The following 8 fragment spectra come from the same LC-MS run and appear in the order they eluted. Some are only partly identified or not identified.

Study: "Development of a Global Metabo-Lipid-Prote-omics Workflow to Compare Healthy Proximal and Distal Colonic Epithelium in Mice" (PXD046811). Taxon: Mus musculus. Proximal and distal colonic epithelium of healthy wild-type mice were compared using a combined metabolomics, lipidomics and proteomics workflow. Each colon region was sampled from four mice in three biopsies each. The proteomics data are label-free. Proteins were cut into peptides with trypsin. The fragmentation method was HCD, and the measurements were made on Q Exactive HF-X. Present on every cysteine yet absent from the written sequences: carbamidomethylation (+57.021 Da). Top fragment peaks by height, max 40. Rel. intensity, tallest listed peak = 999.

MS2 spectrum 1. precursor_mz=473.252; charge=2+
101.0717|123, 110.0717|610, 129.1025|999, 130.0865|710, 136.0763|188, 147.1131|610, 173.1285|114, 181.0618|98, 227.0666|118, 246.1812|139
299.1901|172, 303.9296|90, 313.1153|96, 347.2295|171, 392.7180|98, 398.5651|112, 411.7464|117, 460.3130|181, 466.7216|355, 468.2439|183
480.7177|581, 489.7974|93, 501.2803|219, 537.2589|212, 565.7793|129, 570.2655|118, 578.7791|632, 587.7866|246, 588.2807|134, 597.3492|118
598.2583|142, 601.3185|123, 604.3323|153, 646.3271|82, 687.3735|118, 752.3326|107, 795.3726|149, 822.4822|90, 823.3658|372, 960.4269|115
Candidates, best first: unknown

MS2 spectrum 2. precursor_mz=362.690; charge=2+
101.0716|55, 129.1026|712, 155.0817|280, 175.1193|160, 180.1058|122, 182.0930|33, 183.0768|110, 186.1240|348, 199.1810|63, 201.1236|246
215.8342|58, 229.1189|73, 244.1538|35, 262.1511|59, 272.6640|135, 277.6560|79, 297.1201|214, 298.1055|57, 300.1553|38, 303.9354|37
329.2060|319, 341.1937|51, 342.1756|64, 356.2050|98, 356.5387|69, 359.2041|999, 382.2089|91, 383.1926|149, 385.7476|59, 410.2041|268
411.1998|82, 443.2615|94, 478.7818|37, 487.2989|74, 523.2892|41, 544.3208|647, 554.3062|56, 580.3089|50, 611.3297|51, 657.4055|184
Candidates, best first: {"GPGPGPSR": "uncertain, 40%"}
Ion assignments: 155.0817 -> b2, 175.1193 -> y1, 262.1511 -> y2, 341.1937 -> y3-H2O, 342.1756 -> y3-NH3, 359.2041 -> y3

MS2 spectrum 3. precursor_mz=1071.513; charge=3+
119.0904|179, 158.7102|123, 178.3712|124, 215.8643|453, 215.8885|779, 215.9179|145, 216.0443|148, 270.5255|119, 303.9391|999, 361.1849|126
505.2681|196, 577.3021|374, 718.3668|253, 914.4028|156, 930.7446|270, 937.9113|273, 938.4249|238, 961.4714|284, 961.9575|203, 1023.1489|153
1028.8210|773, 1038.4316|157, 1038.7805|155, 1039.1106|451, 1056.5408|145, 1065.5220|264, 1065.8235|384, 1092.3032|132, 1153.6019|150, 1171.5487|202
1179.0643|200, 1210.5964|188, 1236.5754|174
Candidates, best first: unidentified

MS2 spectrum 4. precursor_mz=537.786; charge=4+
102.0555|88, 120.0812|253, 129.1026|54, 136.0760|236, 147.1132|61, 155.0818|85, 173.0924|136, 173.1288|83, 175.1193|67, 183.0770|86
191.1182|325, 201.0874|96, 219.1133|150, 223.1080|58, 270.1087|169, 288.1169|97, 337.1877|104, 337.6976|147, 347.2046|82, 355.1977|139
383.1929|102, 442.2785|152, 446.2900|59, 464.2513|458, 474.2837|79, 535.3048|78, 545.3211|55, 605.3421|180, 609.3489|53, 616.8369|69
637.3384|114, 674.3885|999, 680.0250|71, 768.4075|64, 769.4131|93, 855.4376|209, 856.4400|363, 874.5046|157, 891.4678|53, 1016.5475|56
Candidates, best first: {"RGFLANEQYGALRPDLAEK": "probable, 90%"}
Ion assignments: 102.0555 -> immonium E, 120.0812 -> immonium F, 129.1026 -> y1-H2O, 136.0760 -> immonium Y, 147.1132 -> y1, 446.2900 -> a4, 474.2837 -> b4, 535.3048 -> y10^2+, 545.3211 -> b5, 616.8369 -> y11^2+
Apparently also in the isolation window: AFSYYGPLR (2+, m/z 537.28): 175.1193 -> y1, 219.1133 -> b2, 442.2785 -> y4, 605.3421 -> y5, 768.4075 -> y6, 855.4376 -> y7

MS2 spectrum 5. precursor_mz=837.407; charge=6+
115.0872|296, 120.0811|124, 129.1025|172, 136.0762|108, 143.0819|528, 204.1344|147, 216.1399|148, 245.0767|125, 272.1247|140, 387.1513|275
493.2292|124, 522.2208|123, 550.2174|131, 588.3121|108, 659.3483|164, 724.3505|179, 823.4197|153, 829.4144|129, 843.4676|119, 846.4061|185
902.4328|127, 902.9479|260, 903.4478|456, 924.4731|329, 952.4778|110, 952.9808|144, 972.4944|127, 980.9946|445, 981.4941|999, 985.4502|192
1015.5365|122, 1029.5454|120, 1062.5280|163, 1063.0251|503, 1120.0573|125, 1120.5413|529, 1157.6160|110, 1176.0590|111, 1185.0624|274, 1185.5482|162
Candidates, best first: no peptide assigned
Seems to contain ions of: AAEDYGVIKTDM[Oxidation]FQTVDLYEGK (3+, m/z 837.07): 143.0819 -> b2, 204.1344 -> y2, 272.1247 -> b3, 387.1513 -> b4, 550.2174 -> b5, 724.3505 -> y6, 823.4197 -> y7, 924.4731 -> y8

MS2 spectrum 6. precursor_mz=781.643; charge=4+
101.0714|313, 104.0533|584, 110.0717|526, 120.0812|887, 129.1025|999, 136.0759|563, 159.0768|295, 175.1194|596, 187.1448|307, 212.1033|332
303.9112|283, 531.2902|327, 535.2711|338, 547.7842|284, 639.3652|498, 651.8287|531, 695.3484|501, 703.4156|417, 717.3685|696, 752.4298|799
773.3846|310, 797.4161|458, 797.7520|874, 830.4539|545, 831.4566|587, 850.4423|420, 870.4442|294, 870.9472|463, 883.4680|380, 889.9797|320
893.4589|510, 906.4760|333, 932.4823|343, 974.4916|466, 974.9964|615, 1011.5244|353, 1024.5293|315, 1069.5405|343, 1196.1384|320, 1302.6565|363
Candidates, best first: {"KKDSEIFYQFTSFLSPGVIYHCDLTK": "uncertain, 60%"}
Ion assignments: 101.0714 -> immonium Q, 110.0717 -> immonium H, 120.0812 -> immonium F, 129.1025 -> b2^2+, 136.0759 -> immonium Y, 651.8287 -> y11^2+, 695.3484 -> y12^2+, 830.4539 -> b7-H2O, 1011.5244 -> b8, 1302.6565 -> y11
Apparently also in the isolation window: DAIKPNLMQTLEGTPVFVHAGPFANIAHGNSSIIADR (5+, m/z 781.21): 175.1194 -> y1, 752.4298 -> b7, 883.4680 -> b8, 932.4823 -> y9, 1069.5405 -> y10

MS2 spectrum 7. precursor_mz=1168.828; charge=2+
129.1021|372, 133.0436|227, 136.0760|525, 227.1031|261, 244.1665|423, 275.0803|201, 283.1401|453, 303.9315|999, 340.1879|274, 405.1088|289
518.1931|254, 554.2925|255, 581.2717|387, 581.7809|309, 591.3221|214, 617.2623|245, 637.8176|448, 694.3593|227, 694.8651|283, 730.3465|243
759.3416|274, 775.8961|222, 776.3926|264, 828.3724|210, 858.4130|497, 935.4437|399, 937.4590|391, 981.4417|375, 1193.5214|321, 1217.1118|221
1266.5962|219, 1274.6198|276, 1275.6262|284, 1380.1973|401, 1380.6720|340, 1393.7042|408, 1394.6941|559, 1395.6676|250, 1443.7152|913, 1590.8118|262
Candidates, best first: none found

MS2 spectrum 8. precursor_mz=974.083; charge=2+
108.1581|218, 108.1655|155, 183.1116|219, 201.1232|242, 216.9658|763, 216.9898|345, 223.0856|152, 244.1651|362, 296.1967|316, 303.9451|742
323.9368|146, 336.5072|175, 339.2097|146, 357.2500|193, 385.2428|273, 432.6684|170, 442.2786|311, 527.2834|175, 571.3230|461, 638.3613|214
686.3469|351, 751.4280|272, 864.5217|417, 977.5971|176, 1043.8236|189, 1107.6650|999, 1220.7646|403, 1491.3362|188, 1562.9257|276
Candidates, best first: no reliable match